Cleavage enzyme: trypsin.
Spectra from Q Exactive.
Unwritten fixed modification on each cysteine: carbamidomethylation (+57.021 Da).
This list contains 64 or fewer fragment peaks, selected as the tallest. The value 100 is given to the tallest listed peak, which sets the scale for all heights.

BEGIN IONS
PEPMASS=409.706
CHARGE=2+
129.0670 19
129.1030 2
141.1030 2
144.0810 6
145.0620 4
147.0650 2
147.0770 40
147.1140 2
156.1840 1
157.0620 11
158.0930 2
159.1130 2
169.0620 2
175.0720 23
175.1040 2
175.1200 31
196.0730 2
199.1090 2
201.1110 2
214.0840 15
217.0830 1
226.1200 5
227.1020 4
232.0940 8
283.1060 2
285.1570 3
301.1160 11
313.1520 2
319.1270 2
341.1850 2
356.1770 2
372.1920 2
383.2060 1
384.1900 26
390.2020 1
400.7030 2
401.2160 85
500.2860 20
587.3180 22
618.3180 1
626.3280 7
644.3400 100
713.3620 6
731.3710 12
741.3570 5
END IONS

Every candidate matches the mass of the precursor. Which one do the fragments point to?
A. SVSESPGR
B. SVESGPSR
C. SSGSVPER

Option C, SSGSVPER.

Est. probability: 0.99
Annotated peaks: y1 at 175.1200, y3 at 401.2160, y4 at 500.2860, y5 at 587.3180, y6 at 644.3400, y7 at 731.3710, b2 at 175.0720, b3 at 232.0940, b4 at 319.1270, y1-NH3 at 158.0930, y3-H2O at 383.2060, y3-NH3 at 384.1900, y5-H2O++ at 285.1570, y6-H2O at 626.3280, y7-H2O at 713.3620, b2-H2O at 157.0620, b3-H2O at 214.0840, b4-H2O at 301.1160, a2 at 147.0770, precursor-H2O++ at 400.7030, int(SG) at 145.0620, int(PE-CO) at 199.1090, int(PE) at 227.1020, int(GSVP) at 341.1850